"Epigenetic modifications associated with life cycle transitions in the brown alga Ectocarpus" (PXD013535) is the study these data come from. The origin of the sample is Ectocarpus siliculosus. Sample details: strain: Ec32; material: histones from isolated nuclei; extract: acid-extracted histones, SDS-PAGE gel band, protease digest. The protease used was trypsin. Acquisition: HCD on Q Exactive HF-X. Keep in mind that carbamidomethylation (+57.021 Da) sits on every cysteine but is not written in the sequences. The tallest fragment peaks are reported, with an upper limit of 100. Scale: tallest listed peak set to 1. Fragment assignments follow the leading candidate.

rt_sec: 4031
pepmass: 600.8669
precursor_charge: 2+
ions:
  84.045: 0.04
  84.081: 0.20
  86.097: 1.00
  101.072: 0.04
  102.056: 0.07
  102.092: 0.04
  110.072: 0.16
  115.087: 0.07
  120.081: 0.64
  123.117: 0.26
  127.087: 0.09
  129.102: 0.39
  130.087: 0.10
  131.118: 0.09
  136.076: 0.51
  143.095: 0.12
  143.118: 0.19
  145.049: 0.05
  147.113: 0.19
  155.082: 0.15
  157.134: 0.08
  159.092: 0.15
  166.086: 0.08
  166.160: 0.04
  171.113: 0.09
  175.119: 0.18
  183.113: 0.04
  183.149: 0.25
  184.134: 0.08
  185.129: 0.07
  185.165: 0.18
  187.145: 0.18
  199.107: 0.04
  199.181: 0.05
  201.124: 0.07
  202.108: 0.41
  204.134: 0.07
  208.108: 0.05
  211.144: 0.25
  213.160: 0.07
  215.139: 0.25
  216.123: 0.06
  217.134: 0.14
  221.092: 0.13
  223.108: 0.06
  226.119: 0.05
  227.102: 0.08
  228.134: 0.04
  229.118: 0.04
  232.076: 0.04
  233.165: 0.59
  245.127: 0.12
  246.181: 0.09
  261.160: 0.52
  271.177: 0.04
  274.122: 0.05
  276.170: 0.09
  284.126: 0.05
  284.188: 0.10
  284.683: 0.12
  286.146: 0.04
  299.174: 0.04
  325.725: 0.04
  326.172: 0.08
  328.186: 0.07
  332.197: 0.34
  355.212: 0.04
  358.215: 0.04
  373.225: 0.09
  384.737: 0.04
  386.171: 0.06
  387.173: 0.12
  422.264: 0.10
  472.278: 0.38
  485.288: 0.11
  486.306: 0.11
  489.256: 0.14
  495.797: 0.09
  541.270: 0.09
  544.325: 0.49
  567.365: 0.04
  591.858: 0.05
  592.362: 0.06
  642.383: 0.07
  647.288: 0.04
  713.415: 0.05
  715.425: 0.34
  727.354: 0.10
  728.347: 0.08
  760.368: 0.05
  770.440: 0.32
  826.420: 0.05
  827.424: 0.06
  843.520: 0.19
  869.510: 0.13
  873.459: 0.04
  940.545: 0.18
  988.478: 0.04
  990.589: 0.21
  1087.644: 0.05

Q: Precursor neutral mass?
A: Using (m/z − 1.00728) × 2, the mass is 1199.719 Da.

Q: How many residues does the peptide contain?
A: Number of residues: 9.

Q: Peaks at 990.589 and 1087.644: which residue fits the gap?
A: The two peaks differ by 97.055; this matches proline (P), residue mass 97.053.

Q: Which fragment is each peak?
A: 175.119: y(1) +R; 489.256: y(3) +WQ; 715.425: y(5) +LI; 843.520: y(6) +K; 422.264: y(6)++; 990.589: y(7) +F; 495.797: y(7)++; 1087.644: y(8) +P; 544.325: y(8)++; 211.144: b(2) +LP; 358.215: b(3) +F; 486.306: b(4) +K; 183.149: a(2); 591.858: parent-H2O++; 373.225: int PFK; 84.045: Imm-Q-NH3; 84.081: Imm-K-NH3; 86.097: Imm-L/I; 101.072: Imm-Q; 120.081: Imm-F; 159.092: Imm-W; 592.362: parent-H2O++ isotope

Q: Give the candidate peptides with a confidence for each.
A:
- LPFKLIWQR: 0.99
Another precursor seems to contribute: ICATEIDGLVWGEAHK (3+), giving 147.113: y(1); 274.122: b(2); 355.212: y(3); 541.270: y(5); 727.354: y(6); 826.420: y(7)